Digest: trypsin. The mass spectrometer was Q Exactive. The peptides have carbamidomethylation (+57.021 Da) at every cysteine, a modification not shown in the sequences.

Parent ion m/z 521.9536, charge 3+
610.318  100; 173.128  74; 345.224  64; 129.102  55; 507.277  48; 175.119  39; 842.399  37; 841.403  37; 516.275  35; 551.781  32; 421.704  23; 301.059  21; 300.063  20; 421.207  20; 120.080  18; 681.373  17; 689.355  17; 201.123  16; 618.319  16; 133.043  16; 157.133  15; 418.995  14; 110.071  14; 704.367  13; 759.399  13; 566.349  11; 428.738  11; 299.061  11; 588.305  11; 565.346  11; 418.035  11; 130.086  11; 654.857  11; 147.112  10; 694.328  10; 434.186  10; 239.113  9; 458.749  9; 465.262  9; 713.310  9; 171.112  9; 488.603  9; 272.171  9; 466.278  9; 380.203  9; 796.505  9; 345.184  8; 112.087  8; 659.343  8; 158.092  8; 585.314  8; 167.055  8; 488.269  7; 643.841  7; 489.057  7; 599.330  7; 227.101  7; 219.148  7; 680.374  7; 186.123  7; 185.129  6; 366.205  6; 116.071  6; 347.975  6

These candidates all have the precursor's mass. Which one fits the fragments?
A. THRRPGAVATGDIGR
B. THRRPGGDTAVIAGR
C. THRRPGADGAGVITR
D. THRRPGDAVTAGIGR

(A)
Totals of matched b and y ions: 9 for A, 5 for B, 6 for C and 7 for D.

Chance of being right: 0.99
Ions assigned: Imm-H at 110.071 | Imm-R-NH3 at 112.087 | y1-NH3+ at 158.092 | y1+ at 175.119 | b2+ at 239.113 | y7++ at 345.184 | y3+ at 345.224 | b7-NH3++ at 380.203 | y10++ at 458.749 | b9-NH3++ at 465.262 | y14+++ at 488.269 | y14+++ isotope at 488.603 | y11++ at 507.277 | p-NH3+++ at 516.275 | b12++ at 610.318 | y6+ at 618.319 | y13-NH3++ at 654.857 | y7+ at 689.355 | b7-NH3+ at 759.399